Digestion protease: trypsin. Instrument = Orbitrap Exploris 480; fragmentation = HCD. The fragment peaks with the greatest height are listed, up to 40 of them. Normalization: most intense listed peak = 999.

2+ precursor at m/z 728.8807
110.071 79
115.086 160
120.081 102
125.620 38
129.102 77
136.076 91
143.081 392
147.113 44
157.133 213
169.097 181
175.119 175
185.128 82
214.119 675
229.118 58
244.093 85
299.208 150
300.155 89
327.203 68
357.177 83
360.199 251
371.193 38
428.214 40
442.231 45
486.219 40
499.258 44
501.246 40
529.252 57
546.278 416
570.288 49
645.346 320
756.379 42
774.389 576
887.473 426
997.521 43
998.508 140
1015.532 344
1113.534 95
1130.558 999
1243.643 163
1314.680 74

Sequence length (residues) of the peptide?
13 residues long.

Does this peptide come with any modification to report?
The answer is no.

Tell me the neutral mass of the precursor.
Subtract 1.00728 from the m/z and multiply the result by 2: 1455.747 Da.

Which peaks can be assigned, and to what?
1130.558 is y9 | 214.119 is b3 | 774.389 is y6 | 887.473 is y7 | 546.278 is y4 | 143.081 is b2 | 1015.532 is y8 | 645.346 is y5 | 360.199 is y3 | 157.133 is internal AI-CO | 175.119 is y1 | 1243.643 is y10 | 115.086 is a2 | 299.208 is a4 | 998.508 is y8-NH3 | 1113.534 is y9-NH3 | 300.155 is internal AID | 244.093 is internal DQ | 357.177 is internal IDQ | 185.128 is internal AI | 1314.680 is y11 | 327.203 is b4 | 229.118 is internal ID | 529.252 is y4-NH3 | 570.288 is b6 | 442.231 is b5 | 997.521 is y8-H2O | 756.379 is y6-H2O | 428.214 is internal AIDQ | 486.219 is internal DQLE | 371.193 is internal QLE

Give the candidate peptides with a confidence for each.
* AAAIDQLEVWGQR - 99%

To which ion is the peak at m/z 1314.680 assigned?
The annotation at m/z 1314.680 is y11, which stands for the last 11 residues (AIDQLEVWGQR), charge 1+.

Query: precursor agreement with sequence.
Error in ppm: -0.1 (calculated m/z 728.8808).

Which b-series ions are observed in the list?
b2, b3, b4, b5 and b6.